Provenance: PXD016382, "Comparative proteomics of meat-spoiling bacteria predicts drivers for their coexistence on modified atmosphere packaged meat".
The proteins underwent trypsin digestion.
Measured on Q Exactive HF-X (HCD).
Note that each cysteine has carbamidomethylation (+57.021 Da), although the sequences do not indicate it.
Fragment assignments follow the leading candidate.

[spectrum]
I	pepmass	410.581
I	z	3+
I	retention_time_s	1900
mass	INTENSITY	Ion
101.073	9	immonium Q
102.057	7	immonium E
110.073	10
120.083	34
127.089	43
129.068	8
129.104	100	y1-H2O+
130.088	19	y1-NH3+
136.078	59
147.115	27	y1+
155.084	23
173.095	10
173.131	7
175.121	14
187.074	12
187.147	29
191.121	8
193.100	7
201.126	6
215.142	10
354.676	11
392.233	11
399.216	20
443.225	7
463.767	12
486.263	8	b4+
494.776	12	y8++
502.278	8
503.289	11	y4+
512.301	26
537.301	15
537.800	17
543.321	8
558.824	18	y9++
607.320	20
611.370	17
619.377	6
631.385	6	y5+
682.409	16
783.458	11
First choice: LKDELKDLQK
Estimated probability: 90%
PTMs: none | Explained intensity: 31% | Bonds covered: 6 of 9 | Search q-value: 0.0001 | Order not shown by the fragments: D3-E4, D7-Q9